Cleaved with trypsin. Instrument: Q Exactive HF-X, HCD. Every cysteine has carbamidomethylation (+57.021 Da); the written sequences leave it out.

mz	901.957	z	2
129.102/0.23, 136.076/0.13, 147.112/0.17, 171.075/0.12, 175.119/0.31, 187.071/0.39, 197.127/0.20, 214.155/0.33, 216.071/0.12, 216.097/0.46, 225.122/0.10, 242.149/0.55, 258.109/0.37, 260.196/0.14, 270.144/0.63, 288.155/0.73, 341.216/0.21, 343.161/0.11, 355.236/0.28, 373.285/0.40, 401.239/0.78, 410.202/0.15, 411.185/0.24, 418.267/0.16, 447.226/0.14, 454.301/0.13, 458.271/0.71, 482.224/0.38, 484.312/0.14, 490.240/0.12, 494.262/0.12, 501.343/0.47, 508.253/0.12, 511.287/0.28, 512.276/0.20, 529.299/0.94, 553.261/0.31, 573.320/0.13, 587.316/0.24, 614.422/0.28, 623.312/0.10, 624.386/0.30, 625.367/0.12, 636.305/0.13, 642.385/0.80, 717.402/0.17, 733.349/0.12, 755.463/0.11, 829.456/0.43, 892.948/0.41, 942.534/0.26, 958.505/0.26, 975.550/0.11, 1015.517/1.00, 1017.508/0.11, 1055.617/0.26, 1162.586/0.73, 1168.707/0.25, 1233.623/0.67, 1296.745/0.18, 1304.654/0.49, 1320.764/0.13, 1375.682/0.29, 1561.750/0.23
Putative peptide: QLGEAAAFGGSNIEPSVR
Est. probability: 99%
Modifications: none | Chemical formula: C77H123N23O27 | Calculated monoisotopic mass: 1801.8959 Da | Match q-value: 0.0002 | Measured neutral mass: 1801.899 Da
Explained peaks:
175.12	y1
458.27	y4
587.32	y5
958.51	y9
1015.52	y10
508.25	y10²⁺
1162.59	y11
1233.62	y12
1304.65	y13
1375.68	y14
1561.75	y16
242.15	b2
225.12	b2-NH3
410.20	b4-H2O
411.19	b4-NH3
482.22	b5-NH3
553.26	b6-NH3
623.31	b7-H2O
214.16	a2
892.95	parent-H2O²⁺
258.11	int GEA
343.16	int EAAA